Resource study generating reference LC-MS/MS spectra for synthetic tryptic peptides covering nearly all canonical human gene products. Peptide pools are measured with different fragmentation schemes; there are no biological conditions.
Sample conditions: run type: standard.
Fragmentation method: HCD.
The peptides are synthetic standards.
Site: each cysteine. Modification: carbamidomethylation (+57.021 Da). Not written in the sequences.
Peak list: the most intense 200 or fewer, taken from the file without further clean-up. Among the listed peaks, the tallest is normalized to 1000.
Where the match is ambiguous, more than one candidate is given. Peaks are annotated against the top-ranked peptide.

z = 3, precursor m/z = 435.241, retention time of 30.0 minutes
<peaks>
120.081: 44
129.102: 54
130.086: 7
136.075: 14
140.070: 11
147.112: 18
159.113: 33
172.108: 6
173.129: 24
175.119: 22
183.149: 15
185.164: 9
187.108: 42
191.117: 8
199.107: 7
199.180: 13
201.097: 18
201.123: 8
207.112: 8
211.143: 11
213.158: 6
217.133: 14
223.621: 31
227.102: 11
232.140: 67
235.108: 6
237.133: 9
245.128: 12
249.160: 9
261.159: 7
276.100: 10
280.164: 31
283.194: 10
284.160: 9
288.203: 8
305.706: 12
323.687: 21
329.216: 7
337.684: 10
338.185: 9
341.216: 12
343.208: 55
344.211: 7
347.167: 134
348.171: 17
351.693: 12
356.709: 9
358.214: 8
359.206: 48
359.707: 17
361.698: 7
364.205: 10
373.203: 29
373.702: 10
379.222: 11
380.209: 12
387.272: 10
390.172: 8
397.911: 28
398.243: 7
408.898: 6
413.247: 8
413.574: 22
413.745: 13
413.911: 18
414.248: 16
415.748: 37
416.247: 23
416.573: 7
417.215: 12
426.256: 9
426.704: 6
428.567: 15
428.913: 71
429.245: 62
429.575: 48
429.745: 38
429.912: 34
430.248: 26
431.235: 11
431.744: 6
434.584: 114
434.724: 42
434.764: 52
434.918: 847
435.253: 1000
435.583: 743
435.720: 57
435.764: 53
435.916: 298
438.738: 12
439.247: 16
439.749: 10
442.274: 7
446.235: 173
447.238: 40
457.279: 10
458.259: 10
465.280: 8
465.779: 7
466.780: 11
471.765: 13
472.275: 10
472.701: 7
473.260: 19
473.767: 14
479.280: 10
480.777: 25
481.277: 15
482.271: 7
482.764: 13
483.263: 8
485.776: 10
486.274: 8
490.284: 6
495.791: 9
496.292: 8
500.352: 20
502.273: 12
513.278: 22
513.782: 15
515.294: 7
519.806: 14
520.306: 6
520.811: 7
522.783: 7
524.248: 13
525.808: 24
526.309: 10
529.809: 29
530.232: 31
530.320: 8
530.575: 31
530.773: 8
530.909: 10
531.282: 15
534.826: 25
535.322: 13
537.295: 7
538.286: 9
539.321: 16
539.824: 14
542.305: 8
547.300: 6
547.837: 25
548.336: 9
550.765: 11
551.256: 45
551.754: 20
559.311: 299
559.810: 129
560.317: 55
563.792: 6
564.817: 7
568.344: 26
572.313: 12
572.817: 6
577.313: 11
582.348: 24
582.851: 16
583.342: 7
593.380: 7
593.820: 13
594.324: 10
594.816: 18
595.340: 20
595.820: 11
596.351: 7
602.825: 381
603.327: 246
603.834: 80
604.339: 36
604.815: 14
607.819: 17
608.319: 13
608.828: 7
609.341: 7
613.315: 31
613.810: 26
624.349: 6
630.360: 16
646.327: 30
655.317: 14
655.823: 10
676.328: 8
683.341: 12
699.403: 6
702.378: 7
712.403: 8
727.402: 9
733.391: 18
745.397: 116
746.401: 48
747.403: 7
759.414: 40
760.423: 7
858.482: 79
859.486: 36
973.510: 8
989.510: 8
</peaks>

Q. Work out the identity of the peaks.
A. y11 2+ (602.825) | y11 2+ isotope (603.327) | y4 (446.235) | y3 (347.167) | b7 (745.397) | y11 2+ 2nd isotope (603.834) | b8 (858.482) | y2 (232.140) | b7 isotope (746.401) | imm(F) (120.081) | b2 (187.108) | y4 isotope (447.238) | y11 2+ 3rd isotope (604.339) | b8 isotope (859.486) | a2 (159.113) | y5 2+ (280.164) | y4 2+ (223.621) | b7 2+ (373.203) | y1 (175.119) | y3 isotope (348.171) | y6 (630.360) | y11-H2O 2+ (593.820) | b5 (577.313) | y9 2+ (485.776) | b9 2+ (479.280) | y11-H2O 2+ isotope (594.324) | b7 2+ isotope (373.702) | b6 2+ (337.684) | y7 2+ (364.205) | y7 (727.402) | internal LV-CO (185.164) | internal SF-CO (207.112) | y9 2+ isotope (486.274) | b7 2nd isotope (747.403) | internal LV (213.158) | internal SF (235.108)

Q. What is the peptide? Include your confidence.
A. VSFRSPALVDGR
Probability: 0.99
Alternatives: n/a

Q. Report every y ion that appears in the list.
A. y1, y2, y3, y4, y5, y6, y7, y9 and y11.

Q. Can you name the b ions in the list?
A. b2, b5, b6, b7, b8 and b9.

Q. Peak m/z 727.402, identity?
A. m/z 727.402: y7, the last 7 residues (PALVDGR), charge 1+.